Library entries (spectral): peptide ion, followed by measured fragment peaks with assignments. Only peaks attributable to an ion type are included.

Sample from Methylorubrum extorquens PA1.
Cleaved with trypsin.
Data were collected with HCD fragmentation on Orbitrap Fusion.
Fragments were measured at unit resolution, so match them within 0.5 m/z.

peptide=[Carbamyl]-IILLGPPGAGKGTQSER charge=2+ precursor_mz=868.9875
383.27 ... 999 (b3)
592.85 ... 753 (y12^2+)
621.45 ... 680 (y13^2+)
270.09 ... 661 (b2)
1241.77 ... 579 (y13)
791.14 ... 533 (y16^2+)
1184.84 ... 401 (y12)
677.66 ... 369 (y6)
496.43 ... 369 (b4)
734.60 ... 303 (y15^2+)
1354.90 ... 254 (y14)
862.64 ... 219 (y8)
847.65 ... 209 (a9)
544.43 ... 183 (y11^2+)
1242.92 ... 169 (y13 isotope)
990.59 ... 121 (y10)
1087.70 ... 102 (y11)
Chance of being right: 90%